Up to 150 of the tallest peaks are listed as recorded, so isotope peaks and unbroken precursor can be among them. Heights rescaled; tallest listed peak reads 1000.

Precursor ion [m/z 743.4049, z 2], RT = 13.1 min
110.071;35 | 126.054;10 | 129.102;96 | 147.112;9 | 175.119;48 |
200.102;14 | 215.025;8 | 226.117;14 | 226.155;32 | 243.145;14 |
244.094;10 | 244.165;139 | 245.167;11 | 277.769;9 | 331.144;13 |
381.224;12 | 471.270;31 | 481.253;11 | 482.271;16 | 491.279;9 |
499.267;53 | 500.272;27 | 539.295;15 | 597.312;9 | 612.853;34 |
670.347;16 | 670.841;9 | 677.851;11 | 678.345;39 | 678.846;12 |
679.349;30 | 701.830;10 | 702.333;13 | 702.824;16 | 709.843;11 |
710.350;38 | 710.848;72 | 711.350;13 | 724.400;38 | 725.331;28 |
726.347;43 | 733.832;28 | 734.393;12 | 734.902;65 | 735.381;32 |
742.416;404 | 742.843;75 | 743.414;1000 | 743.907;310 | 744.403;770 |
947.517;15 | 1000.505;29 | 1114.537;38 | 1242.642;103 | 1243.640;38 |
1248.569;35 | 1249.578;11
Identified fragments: 129.102 = y1-18 | 147.112 = y1 | 226.155 = y2-18 | 244.165 = y2 | 245.167 = y2 isotope | 482.271 = int RLPD | 539.295 = b5 | 670.347 = b13^2+ | 734.393 = p-18^2+ | 734.902 = p-17^2+ | 947.517 = y9 | 1000.505 = b10 | 1114.537 = b11 | 1242.642 = b12 | 1243.640 = b12 isotope
Candidate sequences: {"GRLPDTTSTANKPK": "90%"}
Bond coverage: 5 of 13 | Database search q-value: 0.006 | Precursor neutral mass: 1484.795 Da

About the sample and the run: Organism: Nasonia vitripennis. The peptides come from proteins digested with trypsin. Mass spectrometer: Q Exactive HF.